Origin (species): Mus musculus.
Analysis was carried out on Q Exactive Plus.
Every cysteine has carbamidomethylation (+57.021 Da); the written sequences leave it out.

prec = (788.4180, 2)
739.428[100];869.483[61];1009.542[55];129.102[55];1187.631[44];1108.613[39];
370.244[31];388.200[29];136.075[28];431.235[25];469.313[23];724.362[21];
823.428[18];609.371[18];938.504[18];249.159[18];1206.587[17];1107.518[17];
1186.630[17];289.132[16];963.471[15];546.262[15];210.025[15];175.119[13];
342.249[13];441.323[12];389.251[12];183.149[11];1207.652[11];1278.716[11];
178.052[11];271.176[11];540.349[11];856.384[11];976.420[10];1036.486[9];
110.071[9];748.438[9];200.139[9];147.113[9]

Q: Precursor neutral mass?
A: M = (m/z − 1.00728) × 2 = 1574.821 Da.

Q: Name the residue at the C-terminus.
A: Arginine, R.

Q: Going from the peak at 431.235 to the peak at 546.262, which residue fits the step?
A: The spacing of 115.027 matches aspartate (D), whose residue mass is 115.027.

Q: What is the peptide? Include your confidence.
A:
* KAAVVAS(ph)PLLDQQR (prob. 0.99)

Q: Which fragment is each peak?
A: 175.119 = y1 | 431.235 = y3 | 546.262 = y4 | 869.483 = y7 | 1036.486 = y8 | 1107.518 = y9 | 1206.587 = y10 | 724.362 = y13^2 | 200.139 = b2 | 271.176 = b3 | 370.244 = b4 | 469.313 = b5 | 540.349 = b6 | 938.504 = y8-98 | 1009.542 = y9-98 | 1108.613 = y10-98 | 1278.716 = y12-98 | 609.371 = b7-98 | 342.249 = a4 | 441.323 = a5 | 739.428 = p-98^2

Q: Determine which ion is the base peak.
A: For m/z 739.428, the assignment is p-98^2: the whole peptide after loss of phosphoric acid.